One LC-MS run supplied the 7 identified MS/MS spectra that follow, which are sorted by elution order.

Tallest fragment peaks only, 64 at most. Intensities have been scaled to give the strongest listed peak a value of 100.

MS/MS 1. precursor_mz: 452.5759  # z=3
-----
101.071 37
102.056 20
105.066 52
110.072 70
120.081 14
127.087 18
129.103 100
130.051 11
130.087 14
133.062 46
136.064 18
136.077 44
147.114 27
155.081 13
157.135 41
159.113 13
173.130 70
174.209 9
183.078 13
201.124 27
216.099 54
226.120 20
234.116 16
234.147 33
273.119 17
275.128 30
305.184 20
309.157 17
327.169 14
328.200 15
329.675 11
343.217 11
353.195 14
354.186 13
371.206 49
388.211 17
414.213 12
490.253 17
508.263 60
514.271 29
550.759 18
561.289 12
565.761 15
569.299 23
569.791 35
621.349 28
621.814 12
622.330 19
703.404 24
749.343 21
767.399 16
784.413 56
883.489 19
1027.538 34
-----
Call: LSQGSVYLHHSK
Match confidence: firm, 99%
Fragment matches:
101.07: Imm-Q
110.07: Imm-H
129.10: y1-H2O
130.09: y1-NH3
136.08: Imm-Y
147.11: y1
173.13: a2
201.12: b2
216.10: internal SQ
234.15: y2
273.12: internal SQG
275.13: internal HH
353.20: y3-H2O
371.21: y3
388.21: internal LHH
414.21: internal YLH
490.25: y4-H2O
508.26: y4
514.27: y9^2+
569.30: y10-H2O^2+
569.79: y10-NH3^2+
621.35: y5
621.81: y11^2+
784.41: y6
883.49: y7
1027.54: y9

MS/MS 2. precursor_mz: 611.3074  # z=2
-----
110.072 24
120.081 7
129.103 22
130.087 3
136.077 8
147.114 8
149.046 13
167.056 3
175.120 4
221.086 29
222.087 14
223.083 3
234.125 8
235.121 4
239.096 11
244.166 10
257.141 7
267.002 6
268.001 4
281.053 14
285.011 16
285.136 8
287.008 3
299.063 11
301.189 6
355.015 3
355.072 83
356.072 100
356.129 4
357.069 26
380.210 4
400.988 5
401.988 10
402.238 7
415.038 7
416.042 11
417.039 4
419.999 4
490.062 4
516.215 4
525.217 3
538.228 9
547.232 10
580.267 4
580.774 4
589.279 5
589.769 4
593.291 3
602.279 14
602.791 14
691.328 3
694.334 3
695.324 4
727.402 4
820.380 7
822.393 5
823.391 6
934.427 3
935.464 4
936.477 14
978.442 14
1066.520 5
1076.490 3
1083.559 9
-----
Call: RFWNSETGPK
Match confidence: good, 90%
Fragment matches:
120.08: Imm-F
129.10: y1-H2O
130.09: y1-NH3
147.11: y1
244.17: y2
257.14: y5-H2O^2+
301.19: y3
402.24: y4
602.79: prec-NH3^2+
820.38: b6
978.44: b8

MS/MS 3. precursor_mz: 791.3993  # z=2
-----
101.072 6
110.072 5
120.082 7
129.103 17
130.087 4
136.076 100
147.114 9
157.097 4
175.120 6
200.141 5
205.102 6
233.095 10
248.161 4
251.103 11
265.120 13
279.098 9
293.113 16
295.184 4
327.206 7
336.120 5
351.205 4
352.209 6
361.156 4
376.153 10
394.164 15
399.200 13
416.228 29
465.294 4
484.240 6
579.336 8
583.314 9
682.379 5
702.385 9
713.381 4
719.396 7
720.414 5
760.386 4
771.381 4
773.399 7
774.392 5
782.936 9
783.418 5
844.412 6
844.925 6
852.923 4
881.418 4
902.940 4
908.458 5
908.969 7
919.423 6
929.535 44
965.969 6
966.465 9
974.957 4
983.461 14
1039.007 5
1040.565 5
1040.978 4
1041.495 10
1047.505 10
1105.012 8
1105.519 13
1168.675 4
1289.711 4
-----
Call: YETMQPLSGEVVTK
Match confidence: good, 90%
Fragment matches:
101.07: Imm-Q
129.10: y1-H2O
130.09: y1-NH3
136.08: Imm-Y
147.11: y1
248.16: y2
265.12: a2
293.11: b2
361.16: internal TMQ
376.15: b3-H2O
394.16: b3
484.24: internal PLSGE
583.31: internal PLSGEV
719.40: y7
929.54: y9
1040.57: y10-NH3

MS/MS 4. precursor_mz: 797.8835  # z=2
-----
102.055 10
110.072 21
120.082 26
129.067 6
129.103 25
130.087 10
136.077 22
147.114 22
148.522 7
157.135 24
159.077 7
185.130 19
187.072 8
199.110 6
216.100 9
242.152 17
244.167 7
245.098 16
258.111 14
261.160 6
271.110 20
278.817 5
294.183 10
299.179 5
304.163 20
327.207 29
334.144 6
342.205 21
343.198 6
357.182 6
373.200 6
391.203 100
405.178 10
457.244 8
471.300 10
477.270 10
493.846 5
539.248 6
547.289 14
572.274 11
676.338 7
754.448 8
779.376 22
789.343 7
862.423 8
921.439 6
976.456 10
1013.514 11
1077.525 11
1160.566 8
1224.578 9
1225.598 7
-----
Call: IAGEFTNWEGVPM[+15.9949]K
Match confidence: firm, 99%
Fragment matches:
102.06: Imm-E
120.08: Imm-F
129.07: internal AG
129.10: y1-H2O
130.09: y1-NH3
147.11: y1
157.14: a2
159.08: internal GE-CO
185.13: b2
187.07: internal GE
216.10: internal TN
242.15: b3
245.10: internal PM[+15.9949]
258.11: internal AGE
327.21: y3-CH4SO
334.14: internal GEF
391.20: y3
405.18: internal AGEF
547.29: y5
676.34: y6
862.42: y7
976.46: y8
1013.51: y9-CH4SO
1224.58: y10

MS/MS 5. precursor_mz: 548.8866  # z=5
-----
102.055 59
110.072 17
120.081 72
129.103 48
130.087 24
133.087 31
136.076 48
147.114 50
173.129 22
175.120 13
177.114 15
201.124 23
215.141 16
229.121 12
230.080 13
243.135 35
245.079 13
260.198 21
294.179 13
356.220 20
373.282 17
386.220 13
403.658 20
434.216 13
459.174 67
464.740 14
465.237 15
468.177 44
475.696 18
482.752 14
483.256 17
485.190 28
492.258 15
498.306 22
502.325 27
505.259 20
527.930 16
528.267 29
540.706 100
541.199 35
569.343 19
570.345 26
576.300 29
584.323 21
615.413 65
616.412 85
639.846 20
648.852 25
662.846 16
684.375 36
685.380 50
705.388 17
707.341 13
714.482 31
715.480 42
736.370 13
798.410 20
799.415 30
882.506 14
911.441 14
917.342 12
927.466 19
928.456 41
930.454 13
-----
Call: EDNSKEVTLDSLLEEGVLDKEIHK
Match confidence: good, 90%
Fragment matches:
102.06: a1
110.07: Imm-H
129.10: y1-H2O
130.09: y1-NH3
147.11: y1
245.08: b2
584.32: y10^2+
639.85: y11-H2O^2+
648.85: y11^2+
705.39: y12^2+
882.51: y7
Likely interfering peptide: IRDIADNEVIELLK, 3+, precursor 547.65. Ions: y2 260.20, y3 373.28, b4 498.31, y4 502.33, b5 569.34, y5 615.41, b6 684.38, y6 714.48, b7 798.41

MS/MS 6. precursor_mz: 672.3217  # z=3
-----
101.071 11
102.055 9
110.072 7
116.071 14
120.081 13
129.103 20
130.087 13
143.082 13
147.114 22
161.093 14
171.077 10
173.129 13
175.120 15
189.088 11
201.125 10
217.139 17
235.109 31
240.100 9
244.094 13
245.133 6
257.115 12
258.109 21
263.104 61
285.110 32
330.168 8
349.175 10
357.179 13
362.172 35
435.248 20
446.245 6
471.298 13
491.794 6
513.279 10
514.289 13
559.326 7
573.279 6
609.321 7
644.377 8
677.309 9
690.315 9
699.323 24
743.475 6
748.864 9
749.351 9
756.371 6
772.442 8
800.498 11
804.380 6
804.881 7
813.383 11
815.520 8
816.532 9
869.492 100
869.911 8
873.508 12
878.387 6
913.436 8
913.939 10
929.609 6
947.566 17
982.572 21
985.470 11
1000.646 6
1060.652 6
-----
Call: MIEQASEQITQM[+15.9949]FLSDK
Match confidence: good, 90%
Fragment matches:
101.07: Imm-Q
102.06: Imm-E
120.08: Imm-F
129.10: y1-H2O
130.09: y1-NH3
147.11: y1
217.14: a2
245.13: b2
349.18: y3
573.28: b5
609.32: y5
748.86: y13-NH3^2+
756.37: y6
985.47: y8

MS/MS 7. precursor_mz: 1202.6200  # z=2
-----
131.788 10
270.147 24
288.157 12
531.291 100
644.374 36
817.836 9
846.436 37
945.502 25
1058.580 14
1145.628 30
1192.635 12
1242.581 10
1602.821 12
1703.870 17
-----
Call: SSLVNSLTNDDISIVSDIPGTTR
Match confidence: good, 90%
Fragment matches:
270.15: b3-H2O
288.16: b3
531.29: y5
644.37: y6
846.44: y8
945.50: y9
1058.58: y10
1145.63: y11
1242.58: b12-NH3
1602.82: y15
1703.87: y16

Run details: Source species: Saccharomyces cerevisiae. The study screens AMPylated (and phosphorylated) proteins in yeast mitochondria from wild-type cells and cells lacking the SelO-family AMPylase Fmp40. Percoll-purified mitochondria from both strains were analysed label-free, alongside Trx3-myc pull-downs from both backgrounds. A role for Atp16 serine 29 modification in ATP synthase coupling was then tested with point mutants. Sample conditions: material: mitochondria; genotype: fmp40 deletion; method: Orbitrap Exploris 480, DDA positive mode. Proteolysis: trypsin. Fragmentation was carried out by HCD.